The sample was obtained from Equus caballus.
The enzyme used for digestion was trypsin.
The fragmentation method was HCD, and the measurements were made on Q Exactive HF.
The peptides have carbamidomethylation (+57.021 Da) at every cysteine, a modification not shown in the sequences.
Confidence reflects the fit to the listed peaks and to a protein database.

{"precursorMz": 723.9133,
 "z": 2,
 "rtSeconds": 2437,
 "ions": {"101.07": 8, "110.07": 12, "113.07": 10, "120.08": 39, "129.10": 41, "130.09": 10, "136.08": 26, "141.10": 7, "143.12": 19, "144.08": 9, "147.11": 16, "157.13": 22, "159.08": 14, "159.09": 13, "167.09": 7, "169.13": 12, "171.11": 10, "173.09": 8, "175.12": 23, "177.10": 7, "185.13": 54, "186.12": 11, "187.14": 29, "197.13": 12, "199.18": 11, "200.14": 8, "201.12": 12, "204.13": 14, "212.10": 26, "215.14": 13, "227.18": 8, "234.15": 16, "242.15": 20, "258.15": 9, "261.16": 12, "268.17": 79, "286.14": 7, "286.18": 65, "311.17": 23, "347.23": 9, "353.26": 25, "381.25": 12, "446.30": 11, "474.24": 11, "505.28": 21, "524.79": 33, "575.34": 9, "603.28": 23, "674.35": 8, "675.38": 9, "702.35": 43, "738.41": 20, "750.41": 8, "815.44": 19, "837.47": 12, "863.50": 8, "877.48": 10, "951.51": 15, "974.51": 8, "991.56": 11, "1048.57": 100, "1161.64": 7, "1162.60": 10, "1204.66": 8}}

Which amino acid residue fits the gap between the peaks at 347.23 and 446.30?
For a gap of 99.07, the match is valine (V), with residue mass 99.07.

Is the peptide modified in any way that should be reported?
No, none.

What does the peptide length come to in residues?
The peptide has 13 residues.

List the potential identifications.
LATLPNVYEVISK (prob. 99%)

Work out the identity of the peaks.
y1 147.11 | y2 234.15 | y3 347.23 | y4 446.30 | y5 575.34 | y6 738.41 | y7 837.47 | y8 951.51 | y9 1048.57 | y9^2 524.79 | y10 1161.64 | b2 185.13 | b3 286.18 | y1-H2O 129.10 | y1-NH3 130.09 | b3-H2O 268.17 | b4-H2O 381.25 | a2 157.13 | int AT 173.09 | int TL-CO 187.14 | int TL-H2O 197.13 | int IS 201.12 | int PN 212.10 | int TL 215.14 | int PNV 311.17 | int PNVY 474.24 | int PNVYE 603.28 | int PNVYEV 702.35 | imm Y 136.08

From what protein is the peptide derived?
DNA replication licensing factor MCM5 (MCM5, A0A9L0RYX5), residues 325 to 337.

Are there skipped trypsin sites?
Missed cleavages: none.

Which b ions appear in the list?
b2 and b3.

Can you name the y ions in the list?
y1, y2, y3, y4, y5, y6, y7, y8, y9 and y10.